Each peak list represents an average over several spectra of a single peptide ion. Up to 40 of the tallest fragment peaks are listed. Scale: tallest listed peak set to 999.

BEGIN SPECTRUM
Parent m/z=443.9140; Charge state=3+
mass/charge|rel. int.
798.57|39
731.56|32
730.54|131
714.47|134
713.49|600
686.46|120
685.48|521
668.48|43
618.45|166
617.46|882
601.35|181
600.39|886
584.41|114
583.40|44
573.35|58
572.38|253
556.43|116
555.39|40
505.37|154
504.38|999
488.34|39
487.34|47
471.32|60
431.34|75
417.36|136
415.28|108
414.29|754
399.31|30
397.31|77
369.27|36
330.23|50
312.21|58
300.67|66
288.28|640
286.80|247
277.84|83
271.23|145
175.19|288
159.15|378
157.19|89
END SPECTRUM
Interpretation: RQEWLLSELR
Estimated confidence: 99%
Alternatives: none found
Mods: none
Chemical formula: C59H96N18O17
Monoisotopic mass: 1328.7201 Da
Explained intensity: 80%
Backbone bonds with an ion: 7 of 9
Residues the ladder does not order: R1-E3
Ions assigned:
175.19	y1
288.28	y2
417.36	y3
504.38	y4
617.46	y5
730.54	y6
414.29	b3
600.39	b4
713.49	b5
157.19	y1-H2O
271.23	y2-NH3
399.31	y3-H2O
487.34	y4-NH3
397.31	b3-NH3
583.40	b4-NH3
572.38	a4
159.15	Imm-W
415.28	b3 13C
505.37	y4 13C
601.35	b4 13C
618.45	y5 13C
714.47	b5 13C
731.56	y6 13C

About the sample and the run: organism=Zea mays. Fragmentation mode: HCD. Expect fragment mass errors of up to 0.5 m/z.